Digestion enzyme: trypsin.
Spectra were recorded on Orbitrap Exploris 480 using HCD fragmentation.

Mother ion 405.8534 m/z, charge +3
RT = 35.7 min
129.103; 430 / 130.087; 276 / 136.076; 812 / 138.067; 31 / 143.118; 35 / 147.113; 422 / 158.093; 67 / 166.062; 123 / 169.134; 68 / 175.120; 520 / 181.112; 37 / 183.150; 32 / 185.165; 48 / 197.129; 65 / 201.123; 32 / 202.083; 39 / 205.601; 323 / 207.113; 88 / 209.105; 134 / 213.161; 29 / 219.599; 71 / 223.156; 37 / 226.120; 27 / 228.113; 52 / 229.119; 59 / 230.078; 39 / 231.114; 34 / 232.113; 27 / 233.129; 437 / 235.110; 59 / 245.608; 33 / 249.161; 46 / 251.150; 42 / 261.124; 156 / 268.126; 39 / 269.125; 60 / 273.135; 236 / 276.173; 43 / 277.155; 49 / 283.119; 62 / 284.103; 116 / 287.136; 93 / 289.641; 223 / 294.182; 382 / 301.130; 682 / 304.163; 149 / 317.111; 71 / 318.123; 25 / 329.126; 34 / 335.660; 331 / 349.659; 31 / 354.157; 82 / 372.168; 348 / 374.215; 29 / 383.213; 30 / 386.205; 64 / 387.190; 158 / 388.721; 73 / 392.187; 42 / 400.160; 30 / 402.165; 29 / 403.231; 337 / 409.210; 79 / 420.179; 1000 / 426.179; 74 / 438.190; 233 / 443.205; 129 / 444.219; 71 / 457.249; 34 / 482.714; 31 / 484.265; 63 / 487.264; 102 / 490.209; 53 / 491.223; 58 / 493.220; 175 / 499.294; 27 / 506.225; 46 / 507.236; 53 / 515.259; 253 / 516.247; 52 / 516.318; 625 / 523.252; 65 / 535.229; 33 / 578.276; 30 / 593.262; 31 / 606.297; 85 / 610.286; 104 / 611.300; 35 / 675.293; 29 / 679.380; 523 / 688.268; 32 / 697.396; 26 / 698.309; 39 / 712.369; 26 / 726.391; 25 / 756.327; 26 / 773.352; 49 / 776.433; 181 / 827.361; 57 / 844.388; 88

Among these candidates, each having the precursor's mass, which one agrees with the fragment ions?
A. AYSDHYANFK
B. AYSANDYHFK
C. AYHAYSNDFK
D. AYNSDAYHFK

Option: C; peptide: AYHAYSNDFK.

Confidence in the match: confident
Ions assigned: 147.113: y1, 294.182: y2, 409.210: y3, 523.252: y4, 610.286: y5, 773.352: y6, 844.388: y7, 491.223: y8^2, 235.110: b2, 372.168: b3, 443.205: b4, 535.229: b9^2, 129.103: y1-18, 130.087: y1-17, 276.173: y2-18, 277.155: y2-17, 392.187: y3-17, 506.225: y4-17, 593.262: y5-17, 756.327: y6-17, 827.361: y7-17, 482.714: y8-17^2, 354.157: b3-18, 675.293: b6-18, 207.113: a2, 317.111: internal SND, 136.076: imm(Y)
Apparently also in the isolation window: HYHPYIVER [z=3] - 175.120: y1, 301.130: b2, 304.163: y2, 403.231: y3, 438.190: b3, 516.318: y4, 679.380: y5, 698.309: b5, 776.433: y6